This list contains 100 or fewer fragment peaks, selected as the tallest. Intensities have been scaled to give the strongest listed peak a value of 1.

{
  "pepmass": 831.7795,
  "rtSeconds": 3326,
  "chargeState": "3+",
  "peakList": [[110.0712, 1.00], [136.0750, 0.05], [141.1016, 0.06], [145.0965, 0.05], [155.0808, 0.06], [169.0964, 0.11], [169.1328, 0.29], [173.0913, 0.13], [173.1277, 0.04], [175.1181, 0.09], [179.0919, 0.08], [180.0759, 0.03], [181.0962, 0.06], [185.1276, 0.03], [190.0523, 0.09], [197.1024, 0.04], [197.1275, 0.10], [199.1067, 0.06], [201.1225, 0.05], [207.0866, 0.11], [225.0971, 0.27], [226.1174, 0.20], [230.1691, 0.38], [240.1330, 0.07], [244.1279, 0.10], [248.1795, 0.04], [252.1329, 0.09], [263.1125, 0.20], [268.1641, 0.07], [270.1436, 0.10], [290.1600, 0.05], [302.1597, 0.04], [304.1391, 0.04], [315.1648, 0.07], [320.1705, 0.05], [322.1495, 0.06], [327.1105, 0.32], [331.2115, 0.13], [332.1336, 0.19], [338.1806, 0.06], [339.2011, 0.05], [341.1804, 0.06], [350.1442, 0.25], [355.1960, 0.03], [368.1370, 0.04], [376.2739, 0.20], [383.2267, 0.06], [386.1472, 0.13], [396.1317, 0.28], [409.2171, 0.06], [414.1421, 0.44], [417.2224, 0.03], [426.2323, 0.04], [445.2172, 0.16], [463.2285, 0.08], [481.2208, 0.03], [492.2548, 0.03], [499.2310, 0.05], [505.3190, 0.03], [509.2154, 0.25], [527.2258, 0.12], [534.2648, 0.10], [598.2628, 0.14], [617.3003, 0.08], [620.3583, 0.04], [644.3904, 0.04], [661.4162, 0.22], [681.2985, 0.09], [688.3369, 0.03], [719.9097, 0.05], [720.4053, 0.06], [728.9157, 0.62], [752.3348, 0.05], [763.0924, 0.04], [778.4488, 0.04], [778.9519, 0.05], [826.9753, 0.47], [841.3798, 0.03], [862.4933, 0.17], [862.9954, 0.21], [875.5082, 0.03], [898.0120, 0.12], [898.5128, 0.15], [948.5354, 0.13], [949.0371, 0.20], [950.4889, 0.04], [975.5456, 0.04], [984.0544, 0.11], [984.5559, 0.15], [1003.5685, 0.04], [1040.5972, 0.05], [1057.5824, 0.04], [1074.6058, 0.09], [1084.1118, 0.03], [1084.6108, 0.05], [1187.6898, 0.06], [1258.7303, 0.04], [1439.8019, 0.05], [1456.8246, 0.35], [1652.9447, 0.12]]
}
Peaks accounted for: 110.0712 -> Imm-H, 141.1016 -> internal-AP-CO, 145.0965 -> internal-AT-CO, 155.0808 -> internal-AT-H2O, 169.0964 -> internal-AP, 169.1328 -> internal-PV-CO, 173.0913 -> internal-AT, 173.1277 -> internal-SL-CO, 181.0962 -> internal-PT-H2O, 185.1276 -> internal-LA, 190.0523 -> b1, 197.1024 -> internal-HS-CO, 197.1275 -> internal-PV, 199.1067 -> internal-PT, 201.1225 -> internal-SL, 207.0866 -> internal-HS-H2O, 225.0971 -> internal-HS, 226.1174 -> internal-ATA-H2O, 230.1691 -> intact tag, 240.1330 -> internal-AAP, 244.1279 -> internal-ATA, 252.1329 -> internal-PTA-H2O, 263.1125 -> b2-CH4SO, 268.1641 -> internal-APV, 270.1436 -> internal-PTA, 315.1648 -> internal-ATAA, 320.1705 -> internal-HSL-H2O, 327.1105 -> b2, 331.2115 -> y3 2+, 338.1806 -> internal-HSL, 339.2011 -> internal-AAPV, 341.1804 -> internal-TAAP, 350.1442 -> b3-CH4SO, 376.2739 -> y1, 383.2267 -> internal-PTAL, 386.1472 -> a3, 396.1317 -> b3-H2O, 409.2171 -> internal-HSLA, 414.1421 -> b3, 463.2285 -> b4-CH4SO, 499.2310 -> a4, 505.3190 -> y2, 509.2154 -> b4-H2O, 527.2258 -> b4, 534.2648 -> b5-CH4SO, 598.2628 -> b5, 644.3904 -> y3-NH3, 661.4162 -> y3, 681.2985 -> b6-H2O, 719.9097 -> y11-H2O 2+, 720.4053 -> y11-NH3 2+, 728.9157 -> y11 2+, 752.3348 -> b7-H2O, 778.4488 -> y12 2+, 778.9519 -> y12 2+ 13C, 826.9753 -> y13 2+, 841.3798 -> b8, 862.4933 -> y14 2+, 862.9954 -> y14 2+ 13C, 875.5082 -> y5, 898.0120 -> y15 2+, 898.5128 -> y15 2+ 13C, 948.5354 -> y16 2+, 949.0371 -> y16 2+ 13C, 975.5456 -> y17-NH3 2+, 984.0544 -> y17 2+, 984.5559 -> y17 2+ 13C, 1003.5685 -> y6, 1040.5972 -> y18 2+, 1057.5824 -> y7-NH3, 1074.6058 -> y7, 1084.1118 -> y19 2+, 1084.6108 -> y19 2+ 13C, 1187.6898 -> y8, 1258.7303 -> y9, 1439.8019 -> y11-NH3, 1456.8246 -> y11, 1652.9447 -> y13
Sequences that fit:
#1 (ac)-M(ox)HSLATAAPVPTALAQVDREK(tmt) | 0.99
Modified residues: acetylation on the N-terminus, oxidation on M1 and a TMT 6/10/11-plex tag on K21 | Formula: C105[13C]4H182N29[15N]O34S | Precursor mass error: -3.7 ppm | Explained intensity: 89% | Backbone bonds with an ion: 18 of 20 | Taxon: Mus musculus | Measured neutral mass: 2492.317 Da

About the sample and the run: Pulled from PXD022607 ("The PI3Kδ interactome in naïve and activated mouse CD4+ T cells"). Sample: Mus musculus. Streptavidin pull-down of p110δ-AviTag or control from lysates; in-gel trypsin digestion; TMT10plex labelling; high-pH reversed-phase fractionation; nLC-MS/MS on Q Exactive Plus with HCD. Sample details: material: CD4+ T cell blasts; extract: streptavidin affinity purification; mixed: p110δ-AviTag vs control pull-down, unstimulated vs TCR-stimulated. The protease used was trypsin. The fragmentation method was HCD, and the measurements were made on Q Exactive Plus.